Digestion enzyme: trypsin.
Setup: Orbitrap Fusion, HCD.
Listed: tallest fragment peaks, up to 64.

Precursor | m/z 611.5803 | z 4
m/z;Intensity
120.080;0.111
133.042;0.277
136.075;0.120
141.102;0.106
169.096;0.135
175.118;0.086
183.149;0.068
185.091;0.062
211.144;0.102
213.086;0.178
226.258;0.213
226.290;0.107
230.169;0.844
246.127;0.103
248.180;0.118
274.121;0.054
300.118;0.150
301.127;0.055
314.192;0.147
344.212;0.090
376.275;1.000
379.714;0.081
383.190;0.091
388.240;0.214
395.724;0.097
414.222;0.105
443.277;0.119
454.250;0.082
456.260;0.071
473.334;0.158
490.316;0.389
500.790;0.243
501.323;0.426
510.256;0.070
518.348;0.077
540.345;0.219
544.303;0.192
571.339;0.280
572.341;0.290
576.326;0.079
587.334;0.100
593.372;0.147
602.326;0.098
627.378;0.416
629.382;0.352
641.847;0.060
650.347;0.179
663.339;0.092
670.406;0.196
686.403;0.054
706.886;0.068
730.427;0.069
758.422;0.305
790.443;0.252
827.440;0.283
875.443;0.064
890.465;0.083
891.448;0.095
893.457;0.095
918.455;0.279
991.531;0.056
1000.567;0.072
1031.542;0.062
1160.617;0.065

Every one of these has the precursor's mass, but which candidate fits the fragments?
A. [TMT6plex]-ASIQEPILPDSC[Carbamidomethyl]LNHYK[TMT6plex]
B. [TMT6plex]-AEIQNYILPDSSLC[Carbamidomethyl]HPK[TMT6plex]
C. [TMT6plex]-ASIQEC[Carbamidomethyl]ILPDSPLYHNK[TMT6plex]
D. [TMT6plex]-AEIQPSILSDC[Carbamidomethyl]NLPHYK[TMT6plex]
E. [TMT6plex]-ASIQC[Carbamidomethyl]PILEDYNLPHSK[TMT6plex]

Which one? C, [TMT6plex]-ASIQEC[Carbamidomethyl]ILPDSPLYHNK[TMT6plex]. Tally of matched b and y ions: 7 for A, 2 for B, 17 for C, 4 for D and 5 for E.

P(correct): 99%
Labelled peaks: {"imm(C(cam))": 133.042, "imm(Y)": 136.075, "int(LP-CO)": 183.149, "int(SP)": 185.091, "int(LP)": 211.144, "int(PD)": 213.086, "tag ion": 230.169, "int(C[Carbamidomethyl]I-CO)": 246.127, "int(C[Carbamidomethyl]I)": 274.121, "int(PDS)": 300.118, "int(YH)": 301.127, "y3++": 314.192, "y1+": 376.275, "b2+": 388.240, "y4++": 395.724, "a3+": 473.334, "y2+": 490.316, "y6++": 500.790, "b3+": 501.323, "int(PDSPL)": 510.256, "y7++": 544.303, "y3+": 627.378, "b4+": 629.382, "y9++": 650.347, "y10++": 706.886, "a5+": 730.427, "b5+": 758.422, "y4+": 790.443, "a6+": 890.465, "b6+": 918.455, "y6+": 1000.567, "b7+": 1031.542}